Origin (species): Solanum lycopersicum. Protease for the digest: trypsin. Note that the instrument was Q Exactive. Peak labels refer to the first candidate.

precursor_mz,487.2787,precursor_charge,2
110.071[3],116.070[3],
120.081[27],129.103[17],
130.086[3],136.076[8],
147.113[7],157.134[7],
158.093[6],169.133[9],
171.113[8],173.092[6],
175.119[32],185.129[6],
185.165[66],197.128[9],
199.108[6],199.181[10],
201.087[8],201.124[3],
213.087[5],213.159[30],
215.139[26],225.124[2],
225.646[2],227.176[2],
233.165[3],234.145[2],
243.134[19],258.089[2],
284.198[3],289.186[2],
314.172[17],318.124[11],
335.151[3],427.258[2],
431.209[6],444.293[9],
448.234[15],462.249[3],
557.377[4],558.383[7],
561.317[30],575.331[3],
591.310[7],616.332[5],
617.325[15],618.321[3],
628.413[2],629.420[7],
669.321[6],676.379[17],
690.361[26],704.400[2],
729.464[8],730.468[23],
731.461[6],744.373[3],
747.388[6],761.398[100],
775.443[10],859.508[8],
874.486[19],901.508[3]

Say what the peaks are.
mz,ion
175.119,y1
335.151,y2
448.234,y3
561.317,y4
690.361,y5
761.398,y6
874.486,y7
213.159,b2
284.198,b3
158.093,y1-17
318.124,y2-17
431.209,y3-17
744.373,y6-17
185.165,a2
157.134,internal-LA-28
173.092,internal-AE-28
185.129,internal-LA
199.181,internal-IL-28
201.087,internal-AE
227.176,internal-IL
314.172,internal-LAE
427.258,internal-LAEI

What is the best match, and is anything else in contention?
{"VLAEILC(cam)R": "secure"}
Probable second peptide in the scan: LETAIGVLR (2+, m/z 486.30): b2 243.134, y4 444.293, y5 557.377, y6 628.413, y7 729.464